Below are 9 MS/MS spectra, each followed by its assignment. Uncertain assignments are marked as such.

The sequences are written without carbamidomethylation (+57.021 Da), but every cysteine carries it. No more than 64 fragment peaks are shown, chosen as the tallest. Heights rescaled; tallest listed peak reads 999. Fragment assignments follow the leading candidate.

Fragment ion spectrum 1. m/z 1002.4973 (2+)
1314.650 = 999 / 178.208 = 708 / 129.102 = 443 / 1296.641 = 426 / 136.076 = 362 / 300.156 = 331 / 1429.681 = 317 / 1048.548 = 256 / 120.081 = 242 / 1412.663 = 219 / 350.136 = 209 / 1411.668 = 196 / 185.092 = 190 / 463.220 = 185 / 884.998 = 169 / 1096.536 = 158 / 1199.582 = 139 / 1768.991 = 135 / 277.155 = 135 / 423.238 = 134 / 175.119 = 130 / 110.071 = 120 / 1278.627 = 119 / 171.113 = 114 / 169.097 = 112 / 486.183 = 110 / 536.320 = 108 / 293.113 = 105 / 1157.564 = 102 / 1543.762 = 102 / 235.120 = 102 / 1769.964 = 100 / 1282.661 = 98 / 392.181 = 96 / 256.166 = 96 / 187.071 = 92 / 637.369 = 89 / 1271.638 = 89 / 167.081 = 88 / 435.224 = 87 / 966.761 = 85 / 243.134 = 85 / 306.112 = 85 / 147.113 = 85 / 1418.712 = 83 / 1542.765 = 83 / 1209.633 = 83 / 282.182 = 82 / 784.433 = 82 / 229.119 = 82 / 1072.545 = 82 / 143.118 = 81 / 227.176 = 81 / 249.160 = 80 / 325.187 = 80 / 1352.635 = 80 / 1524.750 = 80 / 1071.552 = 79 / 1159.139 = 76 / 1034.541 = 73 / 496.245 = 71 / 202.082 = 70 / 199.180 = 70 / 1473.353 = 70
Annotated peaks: no ion series assigned
Top candidate: unknown

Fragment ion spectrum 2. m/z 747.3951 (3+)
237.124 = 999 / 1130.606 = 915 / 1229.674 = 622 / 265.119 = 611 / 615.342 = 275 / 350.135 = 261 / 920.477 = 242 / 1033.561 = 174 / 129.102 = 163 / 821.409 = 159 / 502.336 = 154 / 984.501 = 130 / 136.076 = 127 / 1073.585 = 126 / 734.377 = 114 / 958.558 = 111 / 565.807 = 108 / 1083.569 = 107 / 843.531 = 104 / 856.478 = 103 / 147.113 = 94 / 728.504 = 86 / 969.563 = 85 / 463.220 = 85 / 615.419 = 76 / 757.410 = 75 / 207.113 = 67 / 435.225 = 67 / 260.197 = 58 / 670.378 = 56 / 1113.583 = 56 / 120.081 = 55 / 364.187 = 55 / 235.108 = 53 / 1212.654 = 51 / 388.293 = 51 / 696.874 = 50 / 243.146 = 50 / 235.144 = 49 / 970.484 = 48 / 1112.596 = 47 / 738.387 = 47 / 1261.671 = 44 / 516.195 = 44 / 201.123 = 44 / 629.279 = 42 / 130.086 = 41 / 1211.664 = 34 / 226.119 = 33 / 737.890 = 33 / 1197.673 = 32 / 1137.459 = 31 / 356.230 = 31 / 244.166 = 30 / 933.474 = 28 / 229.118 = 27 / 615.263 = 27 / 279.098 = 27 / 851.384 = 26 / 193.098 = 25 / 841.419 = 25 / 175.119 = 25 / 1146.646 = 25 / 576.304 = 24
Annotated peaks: 237.12: int(TY-CO), 1130.61: y_10, 1229.67: y_11, 265.12: int(TY), 615.34: y_11(2+), 920.48: y_17(2+), 129.10: y_1-H2O, 502.34: y_4, 136.08: immonium Y, 1073.59: y_9, 958.56: y_8, 565.81: y_10(2+), 843.53: y_7, 147.11: y_1, 728.50: y_6, 615.42: y_5, 435.23: int(ATYV), 260.20: y_2, 1113.58: y_10-NH3, 120.08: immonium F, 364.19: int(TYV), 1212.65: y_11-NH3, 388.29: y_3, 696.87: y_12(2+), 243.15: int(NK), 1112.60: y_10-H2O, 738.39: y_13-H2O(2+), 201.12: int(DL-CO), 130.09: y_1-NH3, 1211.66: y_11-H2O, 356.23: int(INK), 229.12: int(DL)
Top candidate: [Acetyl]-EARAFGATYVGDDDLINKIK as its M+2 isotope (probable, 90%)
Modified residues: acetylation on the N-terminus | Monoisotopic mass: 2237.1328 Da | Explained intensity: 73% | Order taken from the database: E1-R3, A4-T8

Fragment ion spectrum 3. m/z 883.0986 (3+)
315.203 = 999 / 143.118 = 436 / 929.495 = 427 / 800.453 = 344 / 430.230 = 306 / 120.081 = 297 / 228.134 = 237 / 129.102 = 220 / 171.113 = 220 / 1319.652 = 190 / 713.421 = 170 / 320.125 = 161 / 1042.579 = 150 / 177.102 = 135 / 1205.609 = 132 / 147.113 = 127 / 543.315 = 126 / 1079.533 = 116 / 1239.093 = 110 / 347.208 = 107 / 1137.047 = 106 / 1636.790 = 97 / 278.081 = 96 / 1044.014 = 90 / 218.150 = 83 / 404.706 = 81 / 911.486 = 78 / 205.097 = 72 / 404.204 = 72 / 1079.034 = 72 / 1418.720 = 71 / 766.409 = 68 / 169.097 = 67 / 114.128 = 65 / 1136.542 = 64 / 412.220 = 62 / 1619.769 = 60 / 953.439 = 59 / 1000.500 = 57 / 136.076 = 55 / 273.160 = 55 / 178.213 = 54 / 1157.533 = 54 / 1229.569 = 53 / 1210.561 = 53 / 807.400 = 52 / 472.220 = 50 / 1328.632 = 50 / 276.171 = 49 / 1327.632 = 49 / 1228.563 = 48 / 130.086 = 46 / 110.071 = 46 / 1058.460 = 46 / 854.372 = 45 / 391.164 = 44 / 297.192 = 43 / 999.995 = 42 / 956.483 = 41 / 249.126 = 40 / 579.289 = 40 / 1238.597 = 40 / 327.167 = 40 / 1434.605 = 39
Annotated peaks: no ion series assigned
Top candidate: unassigned

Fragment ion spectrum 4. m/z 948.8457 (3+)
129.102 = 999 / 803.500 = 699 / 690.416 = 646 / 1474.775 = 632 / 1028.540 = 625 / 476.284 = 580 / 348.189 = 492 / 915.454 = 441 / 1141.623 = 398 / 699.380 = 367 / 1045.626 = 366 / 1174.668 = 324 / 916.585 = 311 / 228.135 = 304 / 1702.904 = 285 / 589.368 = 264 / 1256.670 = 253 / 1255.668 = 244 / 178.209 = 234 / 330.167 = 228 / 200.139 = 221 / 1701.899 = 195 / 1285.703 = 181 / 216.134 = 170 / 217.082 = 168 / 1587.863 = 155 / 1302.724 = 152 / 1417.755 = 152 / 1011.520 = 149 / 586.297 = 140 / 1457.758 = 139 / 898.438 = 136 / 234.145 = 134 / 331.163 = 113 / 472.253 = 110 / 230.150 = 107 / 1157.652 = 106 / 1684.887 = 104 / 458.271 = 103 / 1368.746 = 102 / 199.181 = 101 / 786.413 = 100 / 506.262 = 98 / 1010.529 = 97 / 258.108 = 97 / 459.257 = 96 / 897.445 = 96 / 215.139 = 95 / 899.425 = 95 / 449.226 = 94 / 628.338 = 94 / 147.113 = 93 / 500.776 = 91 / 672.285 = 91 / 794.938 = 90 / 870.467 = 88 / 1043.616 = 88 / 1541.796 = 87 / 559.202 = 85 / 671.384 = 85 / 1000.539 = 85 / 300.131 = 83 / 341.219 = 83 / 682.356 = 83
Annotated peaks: no ion series assigned
Top candidate: not identified

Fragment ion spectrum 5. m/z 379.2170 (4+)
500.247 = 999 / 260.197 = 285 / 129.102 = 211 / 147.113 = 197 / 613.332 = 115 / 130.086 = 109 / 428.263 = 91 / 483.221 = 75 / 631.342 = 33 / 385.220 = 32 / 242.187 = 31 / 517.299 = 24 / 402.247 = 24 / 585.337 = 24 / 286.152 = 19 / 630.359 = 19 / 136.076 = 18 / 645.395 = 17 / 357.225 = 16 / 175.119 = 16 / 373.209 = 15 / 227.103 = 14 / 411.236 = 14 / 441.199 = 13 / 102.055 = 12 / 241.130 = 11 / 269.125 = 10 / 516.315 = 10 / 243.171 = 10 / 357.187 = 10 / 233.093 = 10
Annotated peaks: no ion series assigned
Top candidate: unassigned

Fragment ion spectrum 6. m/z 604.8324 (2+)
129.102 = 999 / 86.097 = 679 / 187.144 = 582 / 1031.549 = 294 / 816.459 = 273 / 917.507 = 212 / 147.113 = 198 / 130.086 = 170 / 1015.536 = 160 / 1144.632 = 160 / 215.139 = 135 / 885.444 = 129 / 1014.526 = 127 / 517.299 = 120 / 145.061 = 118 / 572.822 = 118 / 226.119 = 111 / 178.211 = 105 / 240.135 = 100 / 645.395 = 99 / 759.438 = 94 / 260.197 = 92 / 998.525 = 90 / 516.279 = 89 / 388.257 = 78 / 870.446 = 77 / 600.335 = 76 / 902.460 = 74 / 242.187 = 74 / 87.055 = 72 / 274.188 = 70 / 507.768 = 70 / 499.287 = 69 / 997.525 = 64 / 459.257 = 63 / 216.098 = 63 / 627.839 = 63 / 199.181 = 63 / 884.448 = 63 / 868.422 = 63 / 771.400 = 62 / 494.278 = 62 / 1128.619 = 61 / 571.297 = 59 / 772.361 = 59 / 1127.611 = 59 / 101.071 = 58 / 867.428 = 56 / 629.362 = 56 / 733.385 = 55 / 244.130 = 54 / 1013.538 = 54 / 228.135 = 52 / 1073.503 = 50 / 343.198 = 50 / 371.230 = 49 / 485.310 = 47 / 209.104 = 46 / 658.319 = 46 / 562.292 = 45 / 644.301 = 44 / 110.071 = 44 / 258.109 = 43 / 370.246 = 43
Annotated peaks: no ion series assigned
Top candidate: no peptide assigned

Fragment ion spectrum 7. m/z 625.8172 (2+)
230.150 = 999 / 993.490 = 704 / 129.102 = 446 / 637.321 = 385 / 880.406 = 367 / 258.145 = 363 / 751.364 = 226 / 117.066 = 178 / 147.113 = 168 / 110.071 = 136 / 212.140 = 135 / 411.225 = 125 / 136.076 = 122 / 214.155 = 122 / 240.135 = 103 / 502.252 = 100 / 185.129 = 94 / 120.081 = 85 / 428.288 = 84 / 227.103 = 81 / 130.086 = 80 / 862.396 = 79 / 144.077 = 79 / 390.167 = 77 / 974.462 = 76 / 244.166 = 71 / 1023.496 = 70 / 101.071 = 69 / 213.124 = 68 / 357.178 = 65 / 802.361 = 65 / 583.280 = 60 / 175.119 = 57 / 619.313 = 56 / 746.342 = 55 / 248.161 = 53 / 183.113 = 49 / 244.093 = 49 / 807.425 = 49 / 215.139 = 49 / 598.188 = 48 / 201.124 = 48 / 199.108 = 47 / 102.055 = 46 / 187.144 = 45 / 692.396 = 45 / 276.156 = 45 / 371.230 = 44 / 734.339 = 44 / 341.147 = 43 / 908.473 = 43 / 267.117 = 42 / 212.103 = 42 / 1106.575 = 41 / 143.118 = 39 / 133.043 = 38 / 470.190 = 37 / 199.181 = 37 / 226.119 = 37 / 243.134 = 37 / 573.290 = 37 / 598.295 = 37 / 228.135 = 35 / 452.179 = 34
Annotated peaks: no ion series assigned
Top candidate: not identified

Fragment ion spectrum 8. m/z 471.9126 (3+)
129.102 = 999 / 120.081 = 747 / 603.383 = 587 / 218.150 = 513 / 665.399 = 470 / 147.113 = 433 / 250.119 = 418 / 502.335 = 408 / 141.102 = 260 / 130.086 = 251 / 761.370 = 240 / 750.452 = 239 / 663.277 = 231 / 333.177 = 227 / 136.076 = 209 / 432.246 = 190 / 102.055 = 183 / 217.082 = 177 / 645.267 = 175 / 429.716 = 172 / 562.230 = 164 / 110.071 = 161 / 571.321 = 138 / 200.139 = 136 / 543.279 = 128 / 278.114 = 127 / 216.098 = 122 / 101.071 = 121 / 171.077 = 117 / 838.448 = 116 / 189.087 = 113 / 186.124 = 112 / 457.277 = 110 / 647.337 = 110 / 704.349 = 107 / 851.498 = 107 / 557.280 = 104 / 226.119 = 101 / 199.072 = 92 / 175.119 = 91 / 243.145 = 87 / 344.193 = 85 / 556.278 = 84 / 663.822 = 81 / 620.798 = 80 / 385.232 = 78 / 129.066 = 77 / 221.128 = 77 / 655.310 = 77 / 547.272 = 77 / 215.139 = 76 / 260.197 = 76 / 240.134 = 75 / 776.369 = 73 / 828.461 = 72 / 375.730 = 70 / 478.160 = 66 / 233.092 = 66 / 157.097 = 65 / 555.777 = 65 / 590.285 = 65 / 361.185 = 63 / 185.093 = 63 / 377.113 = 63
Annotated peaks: no ion series assigned
Top candidate: no peptide assigned

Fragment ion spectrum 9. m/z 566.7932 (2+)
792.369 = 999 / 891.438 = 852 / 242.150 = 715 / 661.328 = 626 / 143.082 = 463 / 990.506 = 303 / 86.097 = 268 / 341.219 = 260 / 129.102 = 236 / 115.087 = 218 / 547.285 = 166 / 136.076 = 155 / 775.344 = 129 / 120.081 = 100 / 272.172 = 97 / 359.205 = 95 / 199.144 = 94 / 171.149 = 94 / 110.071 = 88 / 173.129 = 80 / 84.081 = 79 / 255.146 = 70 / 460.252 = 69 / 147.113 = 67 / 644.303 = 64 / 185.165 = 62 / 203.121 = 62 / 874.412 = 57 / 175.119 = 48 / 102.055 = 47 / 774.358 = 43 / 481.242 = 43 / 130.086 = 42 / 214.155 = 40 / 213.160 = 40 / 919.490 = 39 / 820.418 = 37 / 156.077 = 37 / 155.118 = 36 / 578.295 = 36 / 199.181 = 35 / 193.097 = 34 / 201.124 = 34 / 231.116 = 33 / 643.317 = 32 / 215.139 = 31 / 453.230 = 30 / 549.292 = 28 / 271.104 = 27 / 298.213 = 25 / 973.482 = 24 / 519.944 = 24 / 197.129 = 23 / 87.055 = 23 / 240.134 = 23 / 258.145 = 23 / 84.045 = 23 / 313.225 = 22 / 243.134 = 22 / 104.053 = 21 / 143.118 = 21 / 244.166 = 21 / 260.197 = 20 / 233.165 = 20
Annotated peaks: 792.37: y_7, 891.44: y_8, 661.33: y_6, 990.51: y_9, 547.29: y_5, 775.34: y_7-NH3, 272.17: y_2, 359.21: y_3, 199.14: int(VV), 171.15: int(VV-CO), 255.15: y_2-NH3, 460.25: y_4, 644.30: y_6-NH3, 203.12: int(VM-CO), 874.41: y_8-NH3, 175.12: y_1, 774.36: y_7-H2O, 213.16: a_2, 231.12: int(VM), 643.32: y_6-H2O, 973.48: y_9-NH3, 87.06: immonium N, 104.05: immonium M
Top candidate: [Acetyl]-VVVMNSTSPR as its M+1 isotope (probable, 90%)
Modified residues: acetylation on the N-terminus | Monoisotopic mass: 1130.5754 Da | Explained intensity: 53% | Order taken from the database: none

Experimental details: Material from Borreliella burgdorferi was analysed. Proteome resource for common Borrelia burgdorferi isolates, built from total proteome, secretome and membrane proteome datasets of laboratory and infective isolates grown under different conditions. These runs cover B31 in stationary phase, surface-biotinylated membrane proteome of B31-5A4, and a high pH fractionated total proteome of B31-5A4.